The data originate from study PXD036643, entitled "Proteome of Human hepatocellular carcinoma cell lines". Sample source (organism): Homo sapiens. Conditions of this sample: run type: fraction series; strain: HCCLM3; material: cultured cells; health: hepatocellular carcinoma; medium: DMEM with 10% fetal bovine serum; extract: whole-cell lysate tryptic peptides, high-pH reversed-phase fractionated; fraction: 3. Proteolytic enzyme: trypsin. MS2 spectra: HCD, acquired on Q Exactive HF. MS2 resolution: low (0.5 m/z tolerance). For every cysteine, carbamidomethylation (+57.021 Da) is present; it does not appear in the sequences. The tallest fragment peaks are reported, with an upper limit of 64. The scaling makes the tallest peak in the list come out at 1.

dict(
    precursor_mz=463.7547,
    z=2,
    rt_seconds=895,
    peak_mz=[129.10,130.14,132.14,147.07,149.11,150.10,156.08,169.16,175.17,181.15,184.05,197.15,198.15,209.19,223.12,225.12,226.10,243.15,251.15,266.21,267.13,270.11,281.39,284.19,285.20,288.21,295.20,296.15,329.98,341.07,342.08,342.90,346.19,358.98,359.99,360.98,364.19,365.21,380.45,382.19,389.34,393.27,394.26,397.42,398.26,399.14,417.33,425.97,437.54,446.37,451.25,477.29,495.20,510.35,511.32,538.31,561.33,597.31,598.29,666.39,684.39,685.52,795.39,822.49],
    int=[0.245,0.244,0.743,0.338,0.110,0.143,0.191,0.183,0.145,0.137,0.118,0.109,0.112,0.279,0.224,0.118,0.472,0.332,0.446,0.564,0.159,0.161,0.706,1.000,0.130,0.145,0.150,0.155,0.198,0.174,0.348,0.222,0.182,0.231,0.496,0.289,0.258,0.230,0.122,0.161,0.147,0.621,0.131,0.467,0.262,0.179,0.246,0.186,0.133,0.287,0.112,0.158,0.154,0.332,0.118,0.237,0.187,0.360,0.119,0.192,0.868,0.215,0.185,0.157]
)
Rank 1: NQSSLLHK (0.99)
Modified residues: none; Theoretical neutral mass: 925.4981 Da; Share of listed intensity explained: 34%; Bond coverage: 6 of 7; From protein: Chromodomain-helicase-DNA-binding protein 1-like (CHD1L, Q86WJ1); Position in protein: 181-188; Protein's organism: Homo sapiens; Precursor neutral mass: 925.495 Da
Peak identities: 147.07 y1, 284.19 y2, 397.42 y3, 510.35 y4, 597.31 y5, 684.39 y6, 243.15 b2, 129.10 y1-H2O, 266.21 y2-H2O, 666.39 y6-H2O, 225.12 b2-H2O, 226.10 b2-NH3, 511.32 y4 iso1, 598.29 y5 iso1, 685.52 y6 iso1